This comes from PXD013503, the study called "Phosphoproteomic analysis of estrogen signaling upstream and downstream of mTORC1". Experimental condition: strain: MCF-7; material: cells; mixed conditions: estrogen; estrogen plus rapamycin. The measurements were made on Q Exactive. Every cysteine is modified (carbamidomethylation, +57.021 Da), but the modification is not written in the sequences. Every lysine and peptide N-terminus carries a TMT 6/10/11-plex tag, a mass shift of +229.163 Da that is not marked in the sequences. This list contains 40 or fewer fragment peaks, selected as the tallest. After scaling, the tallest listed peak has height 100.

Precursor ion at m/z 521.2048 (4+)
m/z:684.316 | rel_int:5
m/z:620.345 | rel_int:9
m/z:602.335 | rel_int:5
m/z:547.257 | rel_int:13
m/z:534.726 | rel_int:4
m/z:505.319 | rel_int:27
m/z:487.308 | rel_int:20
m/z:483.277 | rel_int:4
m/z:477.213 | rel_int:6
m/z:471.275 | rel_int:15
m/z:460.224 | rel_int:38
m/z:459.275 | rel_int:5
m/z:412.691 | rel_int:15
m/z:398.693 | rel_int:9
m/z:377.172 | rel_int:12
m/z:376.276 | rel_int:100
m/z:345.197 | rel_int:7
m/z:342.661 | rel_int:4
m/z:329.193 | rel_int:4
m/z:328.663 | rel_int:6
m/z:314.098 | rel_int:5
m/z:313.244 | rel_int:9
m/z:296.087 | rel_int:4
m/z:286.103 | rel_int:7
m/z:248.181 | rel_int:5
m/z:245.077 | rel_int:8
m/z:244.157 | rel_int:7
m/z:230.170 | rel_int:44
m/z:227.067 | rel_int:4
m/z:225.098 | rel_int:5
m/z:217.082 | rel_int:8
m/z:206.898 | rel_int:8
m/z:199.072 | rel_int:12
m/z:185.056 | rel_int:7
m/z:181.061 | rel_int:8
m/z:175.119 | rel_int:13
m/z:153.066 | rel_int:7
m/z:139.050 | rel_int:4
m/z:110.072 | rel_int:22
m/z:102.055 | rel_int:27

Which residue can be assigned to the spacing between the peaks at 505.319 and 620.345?
Gap: 115.026 | Match: aspartate (D) | Residue mass: 115.027

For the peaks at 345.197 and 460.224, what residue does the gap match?
A difference of 115.027 is observed; it matches aspartate (D), residue mass 115.027.

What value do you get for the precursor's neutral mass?
That works out to 2080.790 Da: (m/z − 1.00728) × 4.

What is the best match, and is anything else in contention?
- DDSHS(ph)AEDS(ph)EDEK - 99%

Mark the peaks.
102.055 [immonium E], 110.072 [immonium H], 217.082 [ED-CO internal], 225.098 [SH internal], 227.067 [ED-H2O internal], 230.170 [whole tag], 244.157 [y2-H2O(2+)], 245.077 [ED internal], 342.661 [b4(2+)], 345.197 [b1], 376.276 [y1], 377.172 [b5-H3PO4(2+)], 412.691 [b6-H3PO4(2+)], 460.224 [b2], 477.213 [b7-H3PO4(2+)], 487.308 [y2-H2O], 505.319 [y2], 534.726 [b8-H3PO4(2+)], 547.257 [b3], 602.335 [y3-H2O], 620.345 [y3], 684.316 [b4]

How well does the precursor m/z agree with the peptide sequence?
Error -0.8 ppm vs. calculated m/z 521.2052.

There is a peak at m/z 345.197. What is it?
The annotation at m/z 345.197 is b1, which stands for the first residue (D), charge 1+.

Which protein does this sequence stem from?
Nuclear ubiquitous casein and cyclin-dependent kinase substrate 1 (NUCKS1, Q9H1E3), residues 71 to 83.

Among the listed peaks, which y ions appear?
y1, y2 and y3.